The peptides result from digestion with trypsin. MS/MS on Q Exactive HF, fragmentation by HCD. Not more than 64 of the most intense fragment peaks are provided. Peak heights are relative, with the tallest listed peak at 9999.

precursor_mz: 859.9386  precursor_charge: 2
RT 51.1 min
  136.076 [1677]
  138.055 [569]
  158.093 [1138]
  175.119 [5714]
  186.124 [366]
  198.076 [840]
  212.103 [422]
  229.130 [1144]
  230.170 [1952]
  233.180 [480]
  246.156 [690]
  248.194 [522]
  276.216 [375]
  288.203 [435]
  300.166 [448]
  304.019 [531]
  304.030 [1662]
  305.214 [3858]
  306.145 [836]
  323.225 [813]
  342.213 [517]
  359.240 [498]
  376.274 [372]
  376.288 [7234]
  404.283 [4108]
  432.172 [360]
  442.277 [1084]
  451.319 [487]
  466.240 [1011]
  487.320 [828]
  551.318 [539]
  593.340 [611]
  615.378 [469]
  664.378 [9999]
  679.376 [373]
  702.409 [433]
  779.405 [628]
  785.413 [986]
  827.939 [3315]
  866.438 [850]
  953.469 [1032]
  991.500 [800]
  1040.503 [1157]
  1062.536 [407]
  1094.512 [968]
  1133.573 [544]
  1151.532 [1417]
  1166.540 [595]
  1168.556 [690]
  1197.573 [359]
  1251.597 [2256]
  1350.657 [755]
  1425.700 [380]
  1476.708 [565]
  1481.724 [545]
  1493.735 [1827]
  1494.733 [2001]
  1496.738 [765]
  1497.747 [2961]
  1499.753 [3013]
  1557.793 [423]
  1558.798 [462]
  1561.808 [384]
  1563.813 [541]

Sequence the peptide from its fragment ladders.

With a charge of 2+, the precursor at m/z 859.9386 amounts to 1717.863 Da as a neutral molecule.

y fragments, read from the C-terminus, starting with one water and one proton (19.018):
y1 175.119: +156.101 = R
y2 246.156: +71.037 = A
y3 359.240: +113.084 = L/I
y5 593.340: +234.100 = perhaps A + Y, or F + S, or H + P (order unknown)
y6 664.378: +71.038 = A
y7 779.405: +115.027 = D
y8 866.438: +87.033 = S
y9 953.469: +87.031 = S
y10 1040.503: +87.034 = S
y11 1168.556: +128.053 = Q
Whole peptide (MH+) minus the last y ion: 550.31 = perhaps M(+15.99) + V, after taking off the terminal +304.21 (order unknown)

b ladder as read from the N-terminus, with a proton (1.007) as the base:
b1 404.283: +403.276 = V with the terminal +304.21
b2 551.318: +147.035 = M(+15.99)
b3 679.376: +128.058 = Q
b? 1197.573: +518.197 = a gap, left open

Across the two ladders, b 1197.573 to the complement of y 593.340: 71.04 = A
Across the two ladders, b 1197.573 to the complement of y 359.240: 163.06 = Y

Peptide match (tmtpro)-VM(ox)QSSSDAAYLAR; calc. mass 1717.863 Da. Caveat: nothing in these steps tells L from I.

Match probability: 99%
Fragment ions: imm(Y) = 136.076, y1-NH3 = 158.093, y1 = 175.119, y2-NH3 = 229.130, y2 = 246.156, cleaved tag = 305.214, internal-AAY = 306.145, y3-NH3 = 342.213, y3 = 359.240, a1 = 376.288, b1 = 404.283, b2-CH4SO = 487.320, b2 = 551.318, y5 = 593.340, b3-CH4SO = 615.378, y6 = 664.378, b3 = 679.376, b4-CH4SO = 702.409, y7 = 779.405, precursor-CH4SO²⁺ = 827.939, y8 = 866.438, y9 = 953.469, b7-CH4SO = 991.500, y10 = 1040.503, b8-CH4SO = 1062.536, b9-CH4SO = 1133.573, y11-NH3 = 1151.532, y11 = 1168.556, b9 = 1197.573, y12-CH4SO = 1251.597